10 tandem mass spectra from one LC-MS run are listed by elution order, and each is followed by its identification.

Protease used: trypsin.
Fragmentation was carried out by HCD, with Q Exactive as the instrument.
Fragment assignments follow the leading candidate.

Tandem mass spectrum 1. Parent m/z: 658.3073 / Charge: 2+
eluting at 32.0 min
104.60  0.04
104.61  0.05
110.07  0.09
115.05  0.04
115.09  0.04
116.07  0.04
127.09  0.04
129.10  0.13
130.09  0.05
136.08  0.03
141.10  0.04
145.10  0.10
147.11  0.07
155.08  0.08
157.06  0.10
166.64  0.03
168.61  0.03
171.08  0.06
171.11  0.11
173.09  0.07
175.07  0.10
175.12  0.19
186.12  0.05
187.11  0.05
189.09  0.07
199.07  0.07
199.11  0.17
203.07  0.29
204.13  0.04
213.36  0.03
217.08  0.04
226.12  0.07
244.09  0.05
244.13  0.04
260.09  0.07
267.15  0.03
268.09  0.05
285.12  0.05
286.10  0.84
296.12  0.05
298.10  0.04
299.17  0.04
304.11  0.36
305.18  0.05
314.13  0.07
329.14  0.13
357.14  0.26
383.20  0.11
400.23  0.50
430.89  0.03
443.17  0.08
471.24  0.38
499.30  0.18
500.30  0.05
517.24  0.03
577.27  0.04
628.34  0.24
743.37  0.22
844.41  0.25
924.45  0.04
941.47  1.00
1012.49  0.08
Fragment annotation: 175.12: y1 +R | 400.23: y3 +PQ | 499.30: y4 +V | 628.34: y5 +E | 743.37: y6 +D | 844.41: y7 +T | 941.47: y8 +P | 471.24: y8++ | 203.07: b2 +SD | 304.11: b3 +T | 383.20: y3-NH3 | 286.10: b3-H2O | 357.14: b4-H2O | 175.07: a2 | 145.10: int(TA-CO) | 155.08: int(TA-H2O) | 171.11: int(PT-CO) | 173.09: int(TA) | 189.09: int(DT-CO) | 199.07: int(DT-H2O) | 199.11: int(PT) | 217.08: int(DT) | 226.12: int(PQ) | 296.12: int(PTD-H2O) | 314.13: int(PTD) | 443.17: int(PTDE)
Peptide call: SDTAPTDEVPQR
Conf.: high, 99%
Calculated mass: 1314.6052 Da
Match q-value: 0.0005

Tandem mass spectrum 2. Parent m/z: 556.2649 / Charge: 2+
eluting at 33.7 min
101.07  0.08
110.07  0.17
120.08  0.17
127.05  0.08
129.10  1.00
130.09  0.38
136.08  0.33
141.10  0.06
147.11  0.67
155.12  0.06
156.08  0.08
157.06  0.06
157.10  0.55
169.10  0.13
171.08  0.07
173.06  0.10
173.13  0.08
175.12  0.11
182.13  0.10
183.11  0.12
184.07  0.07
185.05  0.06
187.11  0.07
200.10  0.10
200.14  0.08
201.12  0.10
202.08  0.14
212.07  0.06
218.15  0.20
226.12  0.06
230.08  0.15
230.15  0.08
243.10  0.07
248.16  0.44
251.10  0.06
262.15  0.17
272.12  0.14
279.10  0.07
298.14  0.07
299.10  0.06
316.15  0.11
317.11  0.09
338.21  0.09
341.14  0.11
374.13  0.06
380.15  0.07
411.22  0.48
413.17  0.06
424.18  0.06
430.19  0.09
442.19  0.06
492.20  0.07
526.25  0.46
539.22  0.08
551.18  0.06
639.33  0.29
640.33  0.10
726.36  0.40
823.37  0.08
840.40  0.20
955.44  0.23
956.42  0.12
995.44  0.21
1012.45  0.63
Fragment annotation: 147.11: y1 +K | 248.16: y2 +T | 411.22: y3 +Y | 526.25: y4 +D | 639.33: y5 +L | 726.36: y6 +S | 840.40: y7 +N | 955.44: y8 +D | 1012.45: y9 +G | 157.10: b2 +VG | 272.12: b3 +D | 130.09: y1-NH3 | 230.15: y2-H2O | 995.44: y9-NH3 | 129.10: a2 | 173.06: int(GD) | 173.13: int(SL-CO) | 183.11: int(SL-H2O) | 184.07: int(NS-H2O) | 201.12: int(SL) | 202.08: int(NS) | 230.08: int(DN) | 251.10: int(DY-CO) | 279.10: int(DY) | 298.14: int(SLD-H2O) | 299.10: int(DNS-H2O) | 316.15: int(SLD) | 317.11: int(DNS) | 374.13: int(GDNS) | 380.15: int(DYT) | 430.19: int(DNSL) | 136.08: Imm-Y
Peptide call: VGDNSLDYTK
Conf.: high, 99%
Calculated mass: 1110.5193 Da
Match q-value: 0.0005

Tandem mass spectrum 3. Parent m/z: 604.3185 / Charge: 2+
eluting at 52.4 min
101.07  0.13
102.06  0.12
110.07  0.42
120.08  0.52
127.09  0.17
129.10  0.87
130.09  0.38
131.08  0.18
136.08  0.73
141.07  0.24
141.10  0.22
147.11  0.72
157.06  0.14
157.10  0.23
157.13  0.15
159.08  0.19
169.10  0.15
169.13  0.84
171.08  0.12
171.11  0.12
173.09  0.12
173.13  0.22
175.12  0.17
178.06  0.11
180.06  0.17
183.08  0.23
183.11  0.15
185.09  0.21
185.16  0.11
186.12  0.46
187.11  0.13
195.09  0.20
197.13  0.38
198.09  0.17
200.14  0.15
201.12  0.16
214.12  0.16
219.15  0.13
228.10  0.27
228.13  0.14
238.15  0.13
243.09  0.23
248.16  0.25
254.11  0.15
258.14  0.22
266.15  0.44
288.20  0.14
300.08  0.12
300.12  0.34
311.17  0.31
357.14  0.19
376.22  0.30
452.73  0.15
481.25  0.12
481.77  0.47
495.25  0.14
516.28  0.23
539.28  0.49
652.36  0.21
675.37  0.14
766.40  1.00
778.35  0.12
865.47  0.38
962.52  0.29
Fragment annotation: 147.11: y1 +K | 248.16: y2 +T | 376.22: y4 +GA | 539.28: y5 +Y | 652.36: y6 +L | 766.40: y7 +N | 865.47: y8 +V | 962.52: y9 +P | 481.77: y9++ | 159.08: b2 +AS | 129.10: y1-H2O | 130.09: y1-NH3 | 516.28: y10-H2O++ | 141.07: b2-H2O | 228.10: b3-H2O | 131.08: a2 | 311.17: int(PVN) | 136.08: Imm-Y
Peptide call: ASSPVNLYGATK
Conf.: high, 99%
Calculated mass: 1206.6245 Da
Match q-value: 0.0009

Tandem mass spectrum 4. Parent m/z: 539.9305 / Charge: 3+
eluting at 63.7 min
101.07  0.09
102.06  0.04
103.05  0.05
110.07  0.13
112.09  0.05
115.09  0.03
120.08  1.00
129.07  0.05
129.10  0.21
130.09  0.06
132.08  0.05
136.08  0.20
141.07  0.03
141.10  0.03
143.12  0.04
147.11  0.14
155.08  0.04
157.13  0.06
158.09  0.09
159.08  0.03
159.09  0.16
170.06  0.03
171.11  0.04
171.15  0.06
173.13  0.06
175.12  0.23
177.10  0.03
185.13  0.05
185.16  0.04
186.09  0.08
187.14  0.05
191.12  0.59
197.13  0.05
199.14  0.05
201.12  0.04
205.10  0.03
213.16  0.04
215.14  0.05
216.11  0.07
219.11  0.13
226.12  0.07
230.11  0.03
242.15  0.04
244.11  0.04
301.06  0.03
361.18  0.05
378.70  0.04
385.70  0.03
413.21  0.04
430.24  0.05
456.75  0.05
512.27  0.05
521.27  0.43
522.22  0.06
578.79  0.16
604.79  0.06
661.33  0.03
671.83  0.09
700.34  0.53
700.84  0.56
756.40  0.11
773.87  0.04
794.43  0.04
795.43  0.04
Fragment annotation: 175.12: y1 +R | 430.24: y4 +PAS | 756.40: y7 +PQT | 378.70: y7++ | 456.75: y8++ +R | 521.27: y9++ +E | 578.79: y10++ +D | 671.83: y11++ +W | 700.34: y12++ +G | 773.87: y13++ +F | 219.11: b2 +AF | 158.09: y1-NH3 | 413.21: y4-NH3 | 512.27: y9-H2O++ | 191.12: a2 | 141.07: int(AS-H2O) | 159.08: int(AS) | 177.10: int(FG-CO) | 205.10: int(FG) | 216.11: int(GW-CO) | 226.12: int(PQ) | 230.11: int(QT) | 244.11: int(GW) | 101.07: Imm-Q | 102.06: Imm-E | 112.09: Imm-R-NH3 | 120.08: Imm-F | 159.09: Imm-W | 700.84: y12++ iso1
Peptide call: AFGWDERPQTPASR
Conf.: high, 99%
Calculated mass: 1616.7696 Da
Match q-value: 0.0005

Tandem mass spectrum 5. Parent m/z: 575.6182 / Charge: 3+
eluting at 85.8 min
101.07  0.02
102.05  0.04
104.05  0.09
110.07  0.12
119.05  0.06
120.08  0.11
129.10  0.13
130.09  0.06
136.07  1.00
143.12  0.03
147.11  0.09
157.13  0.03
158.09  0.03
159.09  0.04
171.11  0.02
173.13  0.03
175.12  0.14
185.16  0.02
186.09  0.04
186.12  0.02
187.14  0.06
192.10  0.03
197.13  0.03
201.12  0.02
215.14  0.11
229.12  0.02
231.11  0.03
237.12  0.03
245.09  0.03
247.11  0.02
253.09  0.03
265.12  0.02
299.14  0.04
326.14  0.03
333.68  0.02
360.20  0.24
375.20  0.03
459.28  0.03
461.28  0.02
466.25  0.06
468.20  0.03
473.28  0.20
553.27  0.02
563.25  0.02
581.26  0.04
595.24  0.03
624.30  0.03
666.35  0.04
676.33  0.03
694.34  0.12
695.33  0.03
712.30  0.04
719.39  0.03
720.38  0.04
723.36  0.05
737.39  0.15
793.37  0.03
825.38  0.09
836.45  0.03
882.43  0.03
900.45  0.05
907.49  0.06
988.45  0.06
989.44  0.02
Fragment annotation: 175.12: y1 +R | 360.20: y3 +GQ | 473.28: y4 +L | 737.39: y6 +YT | 900.45: y7 +Y | 171.11: b2 +IG | 581.26: b6 | 694.34: b7 +L | 825.38: b8 +M | 988.45: b9 +Y | 158.09: y1-NH3 | 563.25: b6-H2O | 143.12: a2 | 553.27: a6 | 186.09: int(GQ) | 187.14: int(TL-CO) | 197.13: int(TL-H2O) | 215.14: int(TL) | 237.12: int(YT-CO) | 247.11: int(YT-H2O) | 253.09: int(HD) | 265.12: int(YT) | 101.07: Imm-Q | 104.05: Imm-M | 110.07: Imm-H | 136.07: Imm-Y
Peptide call: IGTHDGLMYYTLGQR
Conf.: high, 99%
Calculated mass: 1723.8352 Da
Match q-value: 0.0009

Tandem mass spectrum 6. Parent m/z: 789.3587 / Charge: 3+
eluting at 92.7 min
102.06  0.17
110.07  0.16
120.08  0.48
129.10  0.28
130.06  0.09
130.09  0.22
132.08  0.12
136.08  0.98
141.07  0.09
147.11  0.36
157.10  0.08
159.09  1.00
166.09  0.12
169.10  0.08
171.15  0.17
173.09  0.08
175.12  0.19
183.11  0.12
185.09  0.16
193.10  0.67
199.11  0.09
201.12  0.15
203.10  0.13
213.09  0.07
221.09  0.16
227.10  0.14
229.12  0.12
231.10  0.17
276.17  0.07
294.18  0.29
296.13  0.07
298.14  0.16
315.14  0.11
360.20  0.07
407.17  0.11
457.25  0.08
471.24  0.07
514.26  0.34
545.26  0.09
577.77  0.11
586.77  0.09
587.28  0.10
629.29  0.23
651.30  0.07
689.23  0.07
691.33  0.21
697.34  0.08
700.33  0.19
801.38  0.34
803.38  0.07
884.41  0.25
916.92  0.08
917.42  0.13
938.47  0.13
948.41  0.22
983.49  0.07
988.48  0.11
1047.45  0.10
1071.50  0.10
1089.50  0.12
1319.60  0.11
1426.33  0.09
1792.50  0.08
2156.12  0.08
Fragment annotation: 147.11: y1 +K | 294.18: y2 +F | 457.25: y3 +Y | 514.26: y4 +G | 629.29: y5 +D | 315.14: y5++ | 700.33: y6 +A | 801.38: y7 +T | 948.41: y8 +M(+15.99) | 221.09: b2 +GY | 407.17: b3 +W | 691.33: b5 +QR | 917.42: b7 +PE | 1089.50: b9 +AT | 545.26: b9++ | 1319.60: b11 +TE | 129.10: y1-H2O | 130.09: y1-NH3 | 276.17: y2-H2O | 884.41: y8-CH4SO | 983.49: y9-CH4SO | 1071.50: b9-H2O | 586.77: b10-H2O++ | 651.30: b11-H2O++ | 193.10: a2 | 173.09: int(AT) | 185.09: int(TT-H2O) | 199.11: int(PE-CO) | 201.12: int(EV-CO) | 203.10: int(TT) | 213.09: int(TE-H2O) | 227.10: int(PE) | 229.12: int(EV) | 231.10: int(TE) | 298.14: int(PEA) | 471.24: int(WQR) | 102.06: Imm-E | 120.08: Imm-F | 136.08: Imm-Y | 159.09: Imm-W | 587.28: b10-H2O++ iso1
Peptide call: GYWQRPEATTEVM(+15.99)TADGYFK
Conf.: high, 99%
Calculated mass: 2365.0685 Da
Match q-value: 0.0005

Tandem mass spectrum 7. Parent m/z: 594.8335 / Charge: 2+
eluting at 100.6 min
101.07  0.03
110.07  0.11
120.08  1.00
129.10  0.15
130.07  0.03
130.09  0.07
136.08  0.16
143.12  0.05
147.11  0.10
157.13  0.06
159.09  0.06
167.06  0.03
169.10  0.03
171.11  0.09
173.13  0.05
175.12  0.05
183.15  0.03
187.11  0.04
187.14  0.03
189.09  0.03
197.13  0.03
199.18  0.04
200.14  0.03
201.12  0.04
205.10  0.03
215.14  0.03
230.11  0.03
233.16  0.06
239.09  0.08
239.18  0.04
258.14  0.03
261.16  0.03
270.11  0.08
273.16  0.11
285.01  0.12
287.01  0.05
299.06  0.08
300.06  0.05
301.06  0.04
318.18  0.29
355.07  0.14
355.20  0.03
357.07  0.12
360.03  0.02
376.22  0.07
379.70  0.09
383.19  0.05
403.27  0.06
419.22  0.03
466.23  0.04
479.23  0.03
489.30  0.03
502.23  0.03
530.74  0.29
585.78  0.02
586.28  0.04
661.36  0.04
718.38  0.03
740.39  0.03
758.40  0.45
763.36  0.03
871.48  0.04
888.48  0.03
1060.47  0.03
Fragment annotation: 147.11: y1 +K | 376.22: y3 +TQ | 489.30: y4 +L | 758.40: y7 +PGD | 379.70: y7++ | 871.48: y8 +L | 171.11: b2 +LG | 318.18: b3 +F | 129.10: y1-H2O | 130.09: y1-NH3 | 258.14: y2-NH3 | 740.39: y7-H2O | 143.12: a2 | 187.14: int(LT-CO) | 197.13: int(LT-H2O) | 205.10: int(GF) | 215.14: int(LT) | 230.11: int(TQ) | 233.16: int(FL-CO) | 261.16: int(FL) | 270.11: int(PGD) | 383.19: int(LPGD) | 101.07: Imm-Q | 120.08: Imm-F
Peptide call: LGFLPGDLTQK
Conf.: high, 99%
Calculated mass: 1187.6550 Da
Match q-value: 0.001

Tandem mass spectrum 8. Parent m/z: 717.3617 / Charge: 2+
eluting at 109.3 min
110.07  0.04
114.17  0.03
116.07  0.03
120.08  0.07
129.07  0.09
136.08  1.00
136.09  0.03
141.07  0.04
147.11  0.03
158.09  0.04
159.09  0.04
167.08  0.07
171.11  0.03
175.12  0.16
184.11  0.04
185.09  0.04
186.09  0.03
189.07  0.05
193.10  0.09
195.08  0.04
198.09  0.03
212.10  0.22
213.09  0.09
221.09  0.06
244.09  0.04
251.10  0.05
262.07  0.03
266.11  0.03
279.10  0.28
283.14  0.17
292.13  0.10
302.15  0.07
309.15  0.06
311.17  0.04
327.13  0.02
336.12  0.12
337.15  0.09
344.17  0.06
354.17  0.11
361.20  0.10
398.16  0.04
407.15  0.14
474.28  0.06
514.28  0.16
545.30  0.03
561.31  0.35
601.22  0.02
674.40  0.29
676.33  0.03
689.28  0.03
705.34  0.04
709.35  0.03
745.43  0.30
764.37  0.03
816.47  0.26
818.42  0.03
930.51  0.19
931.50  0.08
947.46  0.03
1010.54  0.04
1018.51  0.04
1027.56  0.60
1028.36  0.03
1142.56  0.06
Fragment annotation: 175.12: y1 +R | 361.20: y2 +W | 474.28: y3 +L | 561.31: y4 +S | 674.40: y5 +I | 745.43: y6 +A | 816.47: y7 +A | 930.51: y8 +N | 1027.56: y9 +P | 514.28: y9++ | 129.07: b2 +AG | 292.13: b3 +Y | 407.15: b4 +D | 689.28: b7 +PNA | 158.09: y1-NH3 | 344.17: y2-NH3 | 1010.54: y9-NH3 | 601.22: b6-NH3 | 184.11: int(PN-CO) | 185.09: int(DP-CO) | 186.09: int(NA) | 193.10: int(GY-CO) | 212.10: int(PN) | 213.09: int(DP) | 221.09: int(GY) | 251.10: int(YD-CO) | 279.10: int(YD) | 283.14: int(PNA) | 327.13: int(DPN) | 336.12: int(GYD) | 354.17: int(PNAA) | 398.16: int(DPNA) | 136.08: Imm-Y | 159.09: Imm-W
Peptide call: AGYDPNAAISLWR
Conf.: high, 99%
Calculated mass: 1432.7099 Da
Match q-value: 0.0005

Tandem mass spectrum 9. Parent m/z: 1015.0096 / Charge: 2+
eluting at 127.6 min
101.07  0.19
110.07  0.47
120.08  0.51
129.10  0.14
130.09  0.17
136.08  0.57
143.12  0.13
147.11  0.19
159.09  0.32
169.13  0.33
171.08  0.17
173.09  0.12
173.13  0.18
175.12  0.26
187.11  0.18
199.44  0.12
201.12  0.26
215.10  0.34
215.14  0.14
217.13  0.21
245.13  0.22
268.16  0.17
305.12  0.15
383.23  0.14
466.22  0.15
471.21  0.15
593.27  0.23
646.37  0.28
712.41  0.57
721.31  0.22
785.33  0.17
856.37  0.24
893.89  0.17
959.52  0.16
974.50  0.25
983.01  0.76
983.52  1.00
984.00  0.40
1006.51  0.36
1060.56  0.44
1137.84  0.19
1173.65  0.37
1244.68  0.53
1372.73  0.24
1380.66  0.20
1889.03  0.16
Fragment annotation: 175.12: y1 +R | 646.37: y5 | 959.52: y8 +ALE | 1060.56: y9 +T | 1173.65: y10 +I | 1244.68: y11 +A | 1372.73: y12 +Q | 201.12: b2 +LS | 785.33: b7 | 856.37: b8 +A | 173.13: a2 | 1006.51: prec-NH3++ | 101.07: Imm-Q | 110.07: Imm-H | 159.09: Imm-W
Peptide call: LSM(+15.99)GDHQAITALEWAITR
Conf.: fairly high, 90%
Calculated mass: 2028.0099 Da
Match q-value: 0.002

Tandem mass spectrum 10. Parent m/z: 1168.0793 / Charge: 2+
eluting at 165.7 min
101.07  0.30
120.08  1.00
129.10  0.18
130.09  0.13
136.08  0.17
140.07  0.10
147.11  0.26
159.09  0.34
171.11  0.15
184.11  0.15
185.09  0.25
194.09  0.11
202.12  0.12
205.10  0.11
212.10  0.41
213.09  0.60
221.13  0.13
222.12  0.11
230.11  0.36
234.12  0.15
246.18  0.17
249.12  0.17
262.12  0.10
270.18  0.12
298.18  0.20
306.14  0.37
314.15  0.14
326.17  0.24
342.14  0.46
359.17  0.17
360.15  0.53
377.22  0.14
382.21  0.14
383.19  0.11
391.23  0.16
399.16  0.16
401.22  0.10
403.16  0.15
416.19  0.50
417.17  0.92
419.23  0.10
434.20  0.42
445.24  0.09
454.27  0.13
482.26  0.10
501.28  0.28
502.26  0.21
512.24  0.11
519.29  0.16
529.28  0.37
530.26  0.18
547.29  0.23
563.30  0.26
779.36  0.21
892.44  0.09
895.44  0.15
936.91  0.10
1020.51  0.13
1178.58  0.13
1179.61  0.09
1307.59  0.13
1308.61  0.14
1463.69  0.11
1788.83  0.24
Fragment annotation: 147.11: y1 +K | 246.18: y2 +V | 377.22: y3 +M | 563.30: y4 +W | 779.36: y6 +SE | 892.44: y7 +I | 1020.51: y8 +Q | 1178.58: y10 +SA | 1463.69: y13 +GVE | 230.11: b2 +QT | 434.20: b4 +FG | 547.29: b5 +L | 129.10: y1-H2O | 130.09: y1-NH3 | 212.10: b2-H2O | 213.09: b2-NH3 | 359.17: b3-H2O | 360.15: b3-NH3 | 416.19: b4-H2O | 417.17: b4-NH3 | 529.28: b5-H2O | 530.26: b5-NH3 | 101.07: a1 | 202.12: a2 | 519.29: a5 | 171.11: int(GL) | 205.10: int(FG) | 221.13: int(TF-CO) | 249.12: int(TF) | 270.18: int(LGV) | 306.14: int(TFG) | 383.19: int(GLPD) | 403.16: int(SEW) | 419.23: int(TFGL) | 482.26: int(PDLGV) | 120.08: Imm-F | 159.09: Imm-W
Peptide call: QTFGLPDLGVESAQISEWMVK
Conf.: high, 99%
Calculated mass: 2334.1566 Da
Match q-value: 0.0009